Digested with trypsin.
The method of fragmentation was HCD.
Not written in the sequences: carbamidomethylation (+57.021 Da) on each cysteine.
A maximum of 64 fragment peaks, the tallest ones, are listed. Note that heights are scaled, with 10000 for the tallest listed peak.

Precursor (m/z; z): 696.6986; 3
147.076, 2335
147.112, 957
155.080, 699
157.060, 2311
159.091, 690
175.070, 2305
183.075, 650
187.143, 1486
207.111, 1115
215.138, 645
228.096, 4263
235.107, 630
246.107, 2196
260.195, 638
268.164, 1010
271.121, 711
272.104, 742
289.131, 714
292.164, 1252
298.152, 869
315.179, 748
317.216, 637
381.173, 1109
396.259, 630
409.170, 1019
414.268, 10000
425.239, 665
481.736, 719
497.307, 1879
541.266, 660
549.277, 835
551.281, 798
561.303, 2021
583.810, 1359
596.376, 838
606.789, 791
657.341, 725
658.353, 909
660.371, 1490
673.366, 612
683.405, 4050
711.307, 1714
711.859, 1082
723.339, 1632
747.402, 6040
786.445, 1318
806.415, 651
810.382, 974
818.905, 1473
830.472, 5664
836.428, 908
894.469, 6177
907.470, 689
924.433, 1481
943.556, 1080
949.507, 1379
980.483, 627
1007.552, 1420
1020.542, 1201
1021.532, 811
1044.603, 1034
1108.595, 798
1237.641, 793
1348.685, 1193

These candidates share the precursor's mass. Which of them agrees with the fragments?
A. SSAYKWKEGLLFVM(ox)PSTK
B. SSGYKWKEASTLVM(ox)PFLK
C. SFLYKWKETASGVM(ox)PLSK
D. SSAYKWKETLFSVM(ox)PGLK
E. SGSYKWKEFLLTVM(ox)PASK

D, namely SSAYKWKETLFSVM(ox)PGLK.

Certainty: 99%
Interpreted peaks:
147.076  a2
147.112  y1
155.080  internal PG
157.060  b2-H2O
159.091  imm(W)
175.070  b2
187.143  internal TL-CO
207.111  internal AY-CO
215.138  internal TL
228.096  b3-H2O
235.107  internal AY
246.107  b3
260.195  y2
268.164  internal PGL
292.164  internal YK
315.179  internal KW
317.216  y3
381.173  a4
396.259  y4-H2O
409.170  b4
414.268  y4
481.736  b8-H2O²⁺
497.307  y5-CH4SO
541.266  b9²⁺
549.277  internal AYKW
561.303  y5
596.376  y6-CH4SO
660.371  y6
683.405  y7-CH4SO
723.339  b6
747.402  y7
830.472  y8-CH4SO
894.469  y8
943.556  y9-CH4SO
980.483  b8
1007.552  y9
1044.603  y10-CH4SO
1108.595  y10
1237.641  y11